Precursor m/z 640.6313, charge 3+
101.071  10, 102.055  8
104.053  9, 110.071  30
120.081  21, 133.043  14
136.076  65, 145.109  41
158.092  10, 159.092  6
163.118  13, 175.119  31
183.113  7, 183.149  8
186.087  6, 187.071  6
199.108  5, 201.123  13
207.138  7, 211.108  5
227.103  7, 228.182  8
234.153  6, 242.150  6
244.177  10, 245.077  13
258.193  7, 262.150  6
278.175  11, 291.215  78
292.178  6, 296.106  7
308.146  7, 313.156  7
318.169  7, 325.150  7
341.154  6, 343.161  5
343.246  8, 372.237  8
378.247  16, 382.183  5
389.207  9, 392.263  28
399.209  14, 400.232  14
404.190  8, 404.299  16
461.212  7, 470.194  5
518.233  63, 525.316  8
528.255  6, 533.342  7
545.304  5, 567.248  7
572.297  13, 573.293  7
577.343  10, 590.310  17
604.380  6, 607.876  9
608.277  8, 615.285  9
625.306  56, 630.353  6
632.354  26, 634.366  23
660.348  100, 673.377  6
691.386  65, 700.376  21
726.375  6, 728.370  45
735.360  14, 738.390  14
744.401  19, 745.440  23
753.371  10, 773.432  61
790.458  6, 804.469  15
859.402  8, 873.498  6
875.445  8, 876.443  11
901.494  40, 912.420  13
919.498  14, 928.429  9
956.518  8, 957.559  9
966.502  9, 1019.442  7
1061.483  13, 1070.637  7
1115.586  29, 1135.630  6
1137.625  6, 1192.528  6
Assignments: 102.06 imm(E) | 104.05 imm(M) | 110.07 imm(H) | 133.04 imm(C(cam)) | 136.08 imm(Y) | 145.11 tag ion | 158.09 y1-17 | 175.12 y1 | 262.15 y2 | 313.16 y5^2 | 382.18 y3-17 | 399.21 y3 | 404.19 b3 | 461.21 b4 | 518.23 b5 | 528.26 y4 | 608.28 y5-17 | 615.29 b6 | 625.31 y5 | 700.38 a7 | 728.37 b7 | 738.39 y6 | 1019.44 b9 | 1061.48 y8 | 1192.53 y9
Sequence: (itraq4)-GDSGGPLMC(cam)YLPEHSR (firm, 99%)
Mods: an iTRAQ 4-plex tag on the N-terminus and carbamidomethylation on C9 | Formula: C78[13C]3H126N23[15N]O26S2 | Calculated monoisotopic mass: 1918.8788 Da | Precursor error: -3.5 ppm | Explained intensity: 32% | Backbone bonds with an ion: 13 of 15 | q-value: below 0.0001 | Protein: Transmembrane protease serine 12 (Tmprss12, Q3V0Q7) | Observed mass: 1918.872 Da | Residues the ladder does not order: G1-S3

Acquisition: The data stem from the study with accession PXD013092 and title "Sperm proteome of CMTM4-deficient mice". Organism(s): Mus musculus. Pooled sperm proteins reduced with DTT, alkylated with iodoacetamide, trypsin digested overnight, iTRAQ labelled; analysed on a Q Exactive. Sample details: material: sperm; itraq mix: Cmtm4 knockout and wild type. Digestion of the proteins employed trypsin. The mass spectrometer used for acquisition was Q Exactive.